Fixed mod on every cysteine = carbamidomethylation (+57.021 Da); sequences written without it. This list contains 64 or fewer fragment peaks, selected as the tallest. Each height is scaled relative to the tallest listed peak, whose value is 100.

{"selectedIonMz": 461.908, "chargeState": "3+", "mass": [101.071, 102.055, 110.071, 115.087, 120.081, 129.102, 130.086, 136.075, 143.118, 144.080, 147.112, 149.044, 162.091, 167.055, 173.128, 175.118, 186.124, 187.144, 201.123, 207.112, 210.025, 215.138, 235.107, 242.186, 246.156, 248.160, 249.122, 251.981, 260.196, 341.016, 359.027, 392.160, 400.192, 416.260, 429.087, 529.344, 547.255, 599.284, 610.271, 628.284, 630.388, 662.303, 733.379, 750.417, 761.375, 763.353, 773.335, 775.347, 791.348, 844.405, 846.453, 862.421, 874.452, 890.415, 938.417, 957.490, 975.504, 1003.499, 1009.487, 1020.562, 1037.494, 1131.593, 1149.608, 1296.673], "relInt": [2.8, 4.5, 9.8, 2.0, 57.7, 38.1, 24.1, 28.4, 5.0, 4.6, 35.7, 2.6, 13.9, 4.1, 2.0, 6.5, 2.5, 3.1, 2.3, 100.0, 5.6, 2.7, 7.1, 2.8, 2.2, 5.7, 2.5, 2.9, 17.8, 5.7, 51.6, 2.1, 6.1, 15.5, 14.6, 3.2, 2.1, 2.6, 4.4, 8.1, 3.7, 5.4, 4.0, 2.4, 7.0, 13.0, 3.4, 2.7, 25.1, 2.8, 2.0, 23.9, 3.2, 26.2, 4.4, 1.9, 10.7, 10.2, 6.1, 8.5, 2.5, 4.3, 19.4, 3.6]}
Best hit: SFENRPMYVLK - almost certain
Modifications: none | Formula: C63H98N16O17S | Calculated monoisotopic mass: 1382.7017 Da | Explained intensity: 51% | Bonds covered: 6 of 10 | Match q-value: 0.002 | Neutral mass: 1382.702 Da | Specificity: one end was not made by the enzyme | Order taken from the database: N4-R5, P6-V9
Annotation:
mz,ion
102.055,imm. E
120.081,imm. F
129.102,y1-H2O
130.086,y1-NH3
136.075,imm. Y
147.112,y1
207.112,a2
235.107,b2
242.186,y2-H2O
260.196,y2
392.160,int. PMY
400.192,int. ENR
750.417,y6
1020.562,y8
1131.593,y9-H2O
1149.608,y9
1296.673,y10

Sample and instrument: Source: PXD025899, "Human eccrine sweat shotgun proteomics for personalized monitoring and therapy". The sample was taken from Homo sapiens. Conditions of this sample: material: eccrine sweat; clinical group: healthy. The digestion used trypsin. The peptides were measured on Q Exactive Plus. Note that fragments of known charge are reported as if singly charged.